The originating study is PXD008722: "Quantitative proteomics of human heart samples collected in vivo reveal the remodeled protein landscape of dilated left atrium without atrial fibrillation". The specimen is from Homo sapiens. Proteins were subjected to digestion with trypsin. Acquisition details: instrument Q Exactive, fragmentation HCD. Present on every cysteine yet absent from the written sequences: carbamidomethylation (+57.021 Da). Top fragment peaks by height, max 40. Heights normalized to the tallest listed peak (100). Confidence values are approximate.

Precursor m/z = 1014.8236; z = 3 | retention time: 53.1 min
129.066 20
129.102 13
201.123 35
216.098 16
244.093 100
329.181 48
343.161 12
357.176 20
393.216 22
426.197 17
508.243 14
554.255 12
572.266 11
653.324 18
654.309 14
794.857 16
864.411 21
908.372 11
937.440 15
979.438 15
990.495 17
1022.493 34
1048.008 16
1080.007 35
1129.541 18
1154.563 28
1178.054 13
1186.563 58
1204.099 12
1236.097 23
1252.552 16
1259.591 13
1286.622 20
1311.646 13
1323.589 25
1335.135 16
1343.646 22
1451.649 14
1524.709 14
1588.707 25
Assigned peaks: y3 at 393.22; y4 at 508.24; y7 at 864.41; y8 at 979.44; y10 at 1252.55; y11 at 1323.59; y12 at 1451.65; y13 at 1588.71; y13²⁺ at 794.86; y16²⁺ at 937.44; y18²⁺ at 1022.49; y19²⁺ at 1080.01; y20²⁺ at 1129.54; y21²⁺ at 1186.56; y22²⁺ at 1236.10; y23²⁺ at 1286.62; y24²⁺ at 1343.65; b2 at 129.07; b3 at 244.09; b4 at 357.18; b6 at 572.27; y1-H2O at 129.10; y13-CH4SO at 1524.71; y18-CH4SO²⁺ at 990.50; y19-CH4SO²⁺ at 1048.01; y21-CH4SO²⁺ at 1154.56; y21-NH3²⁺ at 1178.05; y22-CH4SO²⁺ at 1204.10; y24-CH4SO²⁺ at 1311.65; y24-NH3²⁺ at 1335.14; b6-H2O at 554.26; b7-H2O at 653.32; b7-NH3 at 654.31; b24-NH3²⁺ at 1259.59; a3 at 216.10; a4 at 329.18; TV internal at 201.12; DIN internal at 343.16
Best candidate: GADINTVNVDGLTALHQACIDENLDM(ox)VK (confident)
Chemical formula: C126H208N36O47S2; Calculated mass: 3041.4434 Da; Precursor mass error: +1.8 ppm; Matched intensity: 97%; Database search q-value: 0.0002; Protein: Protein phosphatase 1 regulatory subunit 12B (PPP1R12B, O60237); Taxon: Homo sapiens; Measured neutral mass: 3041.449 Da; Order not shown by the fragments: G1-A2, G11-L12, T13-L15, C19-I20, E22-L24, M26-K28